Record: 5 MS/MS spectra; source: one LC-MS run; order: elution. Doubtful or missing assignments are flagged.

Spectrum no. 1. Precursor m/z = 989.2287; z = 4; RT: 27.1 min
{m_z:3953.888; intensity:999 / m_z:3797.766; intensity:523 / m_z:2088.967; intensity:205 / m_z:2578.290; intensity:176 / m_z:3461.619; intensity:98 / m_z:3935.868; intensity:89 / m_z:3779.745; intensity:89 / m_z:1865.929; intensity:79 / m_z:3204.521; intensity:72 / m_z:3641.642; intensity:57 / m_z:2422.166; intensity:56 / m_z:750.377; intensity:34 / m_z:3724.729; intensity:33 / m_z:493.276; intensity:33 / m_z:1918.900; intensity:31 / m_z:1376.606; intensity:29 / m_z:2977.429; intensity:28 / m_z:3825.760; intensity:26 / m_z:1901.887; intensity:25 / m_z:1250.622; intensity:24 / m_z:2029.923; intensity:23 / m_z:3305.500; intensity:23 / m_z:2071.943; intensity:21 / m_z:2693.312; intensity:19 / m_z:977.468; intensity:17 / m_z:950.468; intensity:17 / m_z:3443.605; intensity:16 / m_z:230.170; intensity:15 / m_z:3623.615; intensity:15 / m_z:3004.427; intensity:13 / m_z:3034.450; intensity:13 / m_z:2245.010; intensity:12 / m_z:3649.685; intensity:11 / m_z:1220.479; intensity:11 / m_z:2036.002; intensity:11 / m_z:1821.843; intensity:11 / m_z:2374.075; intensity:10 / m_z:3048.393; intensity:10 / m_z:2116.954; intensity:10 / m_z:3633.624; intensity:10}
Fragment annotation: y10 = 950.468, y13 +SGR = 1250.622, y19 = 1821.843, y20 +P = 1918.900, y22 +P[+15.9949]G = 2088.967, y24 +GK[+304.2071] = 2578.290, y25 +D = 2693.312, y28 +P[+15.9949]GN = 2977.429, y29 +G = 3034.450, y31 +P[+15.9949]G = 3204.521, y34 +P[+15.9949]GS = 3461.619, b2 +[+304.2071]-GM = 493.276, b5 +P[+15.9949]GS = 750.377, b8 +P[+15.9949]GG = 977.468, b12 = 1376.606, b14 +GK[+304.2071] = 1865.929, b16 +P[+15.9949]G = 2036.002, b26 = 3004.427, y20-NH3 = 1901.887, y22-NH3 = 2071.943, y34-H2O = 3443.605, precursor = 3953.888
Call: [+304.2071]-GMP[+15.9949]GSP[+15.9949]GGP[+15.9949]GNDGK[+304.2071]P[+15.9949]GPP[+15.9949]GSQGESGRP[+15.9949]GP[+15.9949]PGPSGPR
Conf.: 35%
Next best: none

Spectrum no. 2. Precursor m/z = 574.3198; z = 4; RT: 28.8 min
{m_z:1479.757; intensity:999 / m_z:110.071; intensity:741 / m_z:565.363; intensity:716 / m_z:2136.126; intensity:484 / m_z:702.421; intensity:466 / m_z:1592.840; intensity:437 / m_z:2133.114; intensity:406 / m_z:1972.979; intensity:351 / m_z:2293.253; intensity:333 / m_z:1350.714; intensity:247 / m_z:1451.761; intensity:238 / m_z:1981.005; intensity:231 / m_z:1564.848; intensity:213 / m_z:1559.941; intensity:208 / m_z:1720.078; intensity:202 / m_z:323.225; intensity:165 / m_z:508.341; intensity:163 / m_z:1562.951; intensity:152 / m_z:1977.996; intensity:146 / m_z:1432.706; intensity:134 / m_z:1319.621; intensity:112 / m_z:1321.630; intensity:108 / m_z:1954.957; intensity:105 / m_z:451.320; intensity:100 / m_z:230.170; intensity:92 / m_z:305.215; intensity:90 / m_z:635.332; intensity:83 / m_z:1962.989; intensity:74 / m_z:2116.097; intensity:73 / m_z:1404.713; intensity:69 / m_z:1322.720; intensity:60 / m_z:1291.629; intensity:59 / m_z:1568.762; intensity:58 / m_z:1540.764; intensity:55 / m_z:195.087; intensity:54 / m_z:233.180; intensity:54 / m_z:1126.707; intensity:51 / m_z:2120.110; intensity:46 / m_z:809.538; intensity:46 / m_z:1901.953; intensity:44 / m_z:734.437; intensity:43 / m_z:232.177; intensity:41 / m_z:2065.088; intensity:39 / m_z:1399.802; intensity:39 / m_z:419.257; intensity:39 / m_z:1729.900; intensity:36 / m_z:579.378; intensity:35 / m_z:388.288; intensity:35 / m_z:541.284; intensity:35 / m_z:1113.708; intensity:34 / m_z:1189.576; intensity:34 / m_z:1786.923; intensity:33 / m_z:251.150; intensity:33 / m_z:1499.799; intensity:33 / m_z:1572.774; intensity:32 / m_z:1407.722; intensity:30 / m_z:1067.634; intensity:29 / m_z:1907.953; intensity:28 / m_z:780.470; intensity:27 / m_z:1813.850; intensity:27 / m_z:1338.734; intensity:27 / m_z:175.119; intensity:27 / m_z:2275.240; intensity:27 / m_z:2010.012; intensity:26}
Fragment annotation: y1 +K[+304.2071] = 451.320, y2 +G = 508.341, y3 +G = 565.363, y4 +H = 702.421, b1 +[+304.2071]-N = 419.257, b3 +TD = 635.332, b4 +K[+304.2071] = 1067.634, b7 +N[-17.0265]GE = 1350.714, b8 +E = 1479.757, b9 +L = 1592.840, b10 +H = 1729.900, b11 +G = 1786.923, a7 = 1322.720, a8 = 1451.761, a9 = 1564.848, internal-HG = 195.087, internal-LH = 251.150, imm. H = 110.071, whole tag = 305.215
Call: [+304.2071]-NTDK[+304.2071]N[-17.0265]GEELHGGK[+304.2071]
Conf.: 70%
Next best: none

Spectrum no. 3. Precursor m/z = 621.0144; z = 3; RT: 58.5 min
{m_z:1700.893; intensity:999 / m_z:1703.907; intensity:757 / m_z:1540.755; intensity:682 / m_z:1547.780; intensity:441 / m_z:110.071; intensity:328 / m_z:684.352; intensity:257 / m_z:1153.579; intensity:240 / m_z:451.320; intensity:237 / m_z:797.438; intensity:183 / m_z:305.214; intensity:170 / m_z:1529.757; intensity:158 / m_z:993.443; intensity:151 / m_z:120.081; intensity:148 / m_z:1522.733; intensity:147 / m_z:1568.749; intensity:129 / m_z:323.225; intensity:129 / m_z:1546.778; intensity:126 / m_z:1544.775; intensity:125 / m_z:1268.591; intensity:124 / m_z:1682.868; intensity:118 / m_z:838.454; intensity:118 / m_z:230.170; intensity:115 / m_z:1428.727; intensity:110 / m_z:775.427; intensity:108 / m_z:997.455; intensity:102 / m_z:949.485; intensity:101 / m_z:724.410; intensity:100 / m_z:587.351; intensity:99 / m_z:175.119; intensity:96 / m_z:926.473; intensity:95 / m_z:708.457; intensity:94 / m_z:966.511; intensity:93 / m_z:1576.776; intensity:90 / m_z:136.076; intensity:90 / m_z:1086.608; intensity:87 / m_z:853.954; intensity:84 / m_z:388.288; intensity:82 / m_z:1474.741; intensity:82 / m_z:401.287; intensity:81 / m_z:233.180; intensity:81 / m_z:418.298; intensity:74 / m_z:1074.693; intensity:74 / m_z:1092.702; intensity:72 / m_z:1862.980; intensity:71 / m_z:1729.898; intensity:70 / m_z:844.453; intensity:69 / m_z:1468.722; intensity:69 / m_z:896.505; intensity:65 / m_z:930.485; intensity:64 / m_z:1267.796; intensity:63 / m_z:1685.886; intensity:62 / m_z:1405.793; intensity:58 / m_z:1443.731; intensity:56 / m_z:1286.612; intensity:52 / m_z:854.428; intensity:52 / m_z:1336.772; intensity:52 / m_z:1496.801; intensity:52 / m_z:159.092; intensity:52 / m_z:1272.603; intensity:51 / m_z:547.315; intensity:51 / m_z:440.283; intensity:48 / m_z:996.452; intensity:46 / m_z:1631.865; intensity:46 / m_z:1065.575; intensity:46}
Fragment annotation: y1 +K[+304.2071] = 451.320, y4 +AVS = 708.457, y7 +QLD[+21.9819] = 1086.608, y10 +NQD = 1443.731, b1 +[+304.2071]-L = 418.298, b4 +NQD = 775.427, b7 +QLD[+21.9819] = 1153.579, whole tag = 305.214
Call: [+304.2071]-LNQDQLDAVSK[+304.2071] with a sodium ion in place of a proton (+21.982 Da) (unlocalised)
Conf.: 30%
Next best: none

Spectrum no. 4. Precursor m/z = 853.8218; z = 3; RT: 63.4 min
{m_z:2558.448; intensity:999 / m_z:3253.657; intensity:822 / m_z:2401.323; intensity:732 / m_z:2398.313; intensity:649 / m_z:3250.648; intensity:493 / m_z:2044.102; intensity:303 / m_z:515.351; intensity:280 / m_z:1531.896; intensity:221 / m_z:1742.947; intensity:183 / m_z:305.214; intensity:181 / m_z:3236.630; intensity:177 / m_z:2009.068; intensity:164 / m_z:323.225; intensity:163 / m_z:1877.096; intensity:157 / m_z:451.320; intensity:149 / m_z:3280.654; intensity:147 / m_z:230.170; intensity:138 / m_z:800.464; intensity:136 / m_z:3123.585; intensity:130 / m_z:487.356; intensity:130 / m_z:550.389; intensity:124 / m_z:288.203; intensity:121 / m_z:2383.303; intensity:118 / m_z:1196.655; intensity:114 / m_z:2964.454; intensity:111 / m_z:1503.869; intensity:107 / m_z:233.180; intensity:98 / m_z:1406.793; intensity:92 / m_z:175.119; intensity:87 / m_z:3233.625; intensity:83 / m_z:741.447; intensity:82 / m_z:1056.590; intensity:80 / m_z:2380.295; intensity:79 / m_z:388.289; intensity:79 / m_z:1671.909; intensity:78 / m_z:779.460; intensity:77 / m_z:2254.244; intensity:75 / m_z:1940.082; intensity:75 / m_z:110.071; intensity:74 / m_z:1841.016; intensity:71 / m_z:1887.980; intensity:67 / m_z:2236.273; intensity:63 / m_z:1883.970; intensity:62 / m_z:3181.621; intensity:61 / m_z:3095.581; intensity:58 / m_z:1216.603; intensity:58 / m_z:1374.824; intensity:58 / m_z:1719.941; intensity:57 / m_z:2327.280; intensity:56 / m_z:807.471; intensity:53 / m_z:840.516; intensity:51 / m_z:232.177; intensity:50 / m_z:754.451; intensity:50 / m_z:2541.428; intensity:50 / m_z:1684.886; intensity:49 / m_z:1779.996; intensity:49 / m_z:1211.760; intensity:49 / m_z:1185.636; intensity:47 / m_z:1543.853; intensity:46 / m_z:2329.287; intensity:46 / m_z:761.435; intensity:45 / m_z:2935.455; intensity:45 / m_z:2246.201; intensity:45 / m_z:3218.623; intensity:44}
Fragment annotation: y1 +K[+304.2071] = 451.320, y2 +V = 550.389, y4 +ND = 779.460, y5 +K[+304.2071] = 1211.760, y6 +Y = 1374.824, y7 +E = 1503.869, y9 +TD = 1719.941, b2 +[+304.2071]-PL = 515.351, b4 +PE = 741.447, b5 +V = 840.516, b7 +TD = 1056.590, b8 +E = 1185.636, a2 = 487.356, whole tag = 305.214
Call: [+304.2071]-PLPEVTDEYK[+304.2071]NDVK[+304.2071]
Conf.: 90%
Next best: none
Modified residues: a TMTpro tag on the N-terminus, a TMTpro tag on K10 and a TMTpro tag on K14; Molecular formula: C97[13C]21H190N20[15N]6O35; Cleavages seen: 9 of 13

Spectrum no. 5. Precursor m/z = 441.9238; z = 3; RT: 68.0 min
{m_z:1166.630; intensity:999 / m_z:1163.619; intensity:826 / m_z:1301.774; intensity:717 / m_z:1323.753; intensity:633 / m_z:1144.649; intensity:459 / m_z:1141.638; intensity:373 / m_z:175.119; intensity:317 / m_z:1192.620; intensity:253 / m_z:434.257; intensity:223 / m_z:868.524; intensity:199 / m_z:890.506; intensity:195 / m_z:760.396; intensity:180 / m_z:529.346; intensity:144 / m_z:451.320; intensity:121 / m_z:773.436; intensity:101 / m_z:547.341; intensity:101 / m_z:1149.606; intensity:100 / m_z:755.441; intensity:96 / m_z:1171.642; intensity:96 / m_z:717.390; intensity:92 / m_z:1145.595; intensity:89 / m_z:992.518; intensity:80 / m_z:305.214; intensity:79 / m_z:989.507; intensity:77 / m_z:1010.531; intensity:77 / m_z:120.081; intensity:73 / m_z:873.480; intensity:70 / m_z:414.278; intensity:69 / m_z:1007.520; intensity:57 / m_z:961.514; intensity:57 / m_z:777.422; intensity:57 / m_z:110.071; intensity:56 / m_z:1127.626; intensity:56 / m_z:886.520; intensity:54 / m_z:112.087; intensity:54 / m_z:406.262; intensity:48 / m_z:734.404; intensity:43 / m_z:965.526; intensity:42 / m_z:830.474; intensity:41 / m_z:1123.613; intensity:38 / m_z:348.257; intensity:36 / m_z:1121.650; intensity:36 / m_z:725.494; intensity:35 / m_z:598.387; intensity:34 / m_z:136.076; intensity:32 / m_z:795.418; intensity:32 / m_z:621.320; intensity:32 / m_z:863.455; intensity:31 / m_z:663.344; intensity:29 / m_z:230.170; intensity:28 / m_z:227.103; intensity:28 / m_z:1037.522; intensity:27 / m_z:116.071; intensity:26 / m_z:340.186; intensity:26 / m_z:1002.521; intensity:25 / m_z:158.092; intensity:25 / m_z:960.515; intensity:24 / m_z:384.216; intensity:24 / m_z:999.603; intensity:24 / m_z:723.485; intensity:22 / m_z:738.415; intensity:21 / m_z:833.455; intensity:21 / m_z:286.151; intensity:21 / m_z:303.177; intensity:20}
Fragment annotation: y1 +R = 175.119, y2 +Q = 303.177, y4 +LL = 529.346, y6 +PE[+21.9819] = 777.422, y7 +L = 890.506, b1 +[+304.2071]-E = 434.257, b2 +L = 547.341, b4 +PE[+21.9819] = 795.418, y1-NH3 = 158.092, y2-NH3 = 286.151, y5-NH3 = 663.344, y6-NH3 = 760.396, y7-NH3 = 873.480, a1 = 406.262, precursor = 1323.753, imm. R-NH3 = 112.087, whole tag = 305.214
Call: [+304.2071]-ELPELLQR with a sodium ion in place of a proton (+21.982 Da) (unlocalised)
Conf.: 90%
Next best: none

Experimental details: The sample was obtained from Rattus norvegicus. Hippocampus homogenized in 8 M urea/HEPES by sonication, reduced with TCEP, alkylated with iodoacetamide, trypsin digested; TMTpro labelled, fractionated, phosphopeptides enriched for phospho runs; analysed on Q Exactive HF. Sample conditions: material: hippocampus; time: aged (70 weeks old at start); tmt mix: ethanol gavage and water gavage rats; fraction: 24. Proteins were subjected to digestion with trypsin. Run on Q Exactive HF.